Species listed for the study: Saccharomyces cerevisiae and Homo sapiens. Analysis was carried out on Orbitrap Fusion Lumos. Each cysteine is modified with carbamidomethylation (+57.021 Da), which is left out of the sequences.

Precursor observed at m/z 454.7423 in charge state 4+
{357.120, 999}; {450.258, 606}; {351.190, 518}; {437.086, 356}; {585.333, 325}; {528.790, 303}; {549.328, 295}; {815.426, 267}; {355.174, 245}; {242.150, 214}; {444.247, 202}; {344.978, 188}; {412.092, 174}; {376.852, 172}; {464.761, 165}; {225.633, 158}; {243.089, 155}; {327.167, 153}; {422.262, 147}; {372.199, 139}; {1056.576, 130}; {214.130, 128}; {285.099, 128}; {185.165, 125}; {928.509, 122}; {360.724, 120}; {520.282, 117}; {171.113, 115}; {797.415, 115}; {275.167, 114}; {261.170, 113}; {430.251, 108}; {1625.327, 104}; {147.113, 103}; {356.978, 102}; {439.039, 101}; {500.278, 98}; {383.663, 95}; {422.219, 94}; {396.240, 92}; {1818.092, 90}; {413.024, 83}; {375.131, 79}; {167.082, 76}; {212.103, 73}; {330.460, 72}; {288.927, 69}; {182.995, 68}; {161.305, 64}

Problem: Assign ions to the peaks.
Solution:
147.11 y_1
214.13 b_2
351.19 b_3
450.26 b_4
225.63 b_4 2+
549.33 b_5
275.17 b_5 2+
444.25 y_4-H3PO4
815.43 y_7-H3PO4
928.51 y_8-H3PO4
464.76 y_8-H3PO4 2+
500.28 y_9-H3PO4 2+
1056.58 y_10-H3PO4
528.79 y_10-H3PO4 2+
585.33 y_11-H3PO4 2+
422.26 a_4
430.25 parent-H3PO4 4+
171.11 int(LG)
242.15 int(LGA)

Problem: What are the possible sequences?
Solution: GRHVVLGAIENKVES(ph)K - 99%

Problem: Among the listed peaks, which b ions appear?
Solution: b2, b3, b4 and b5.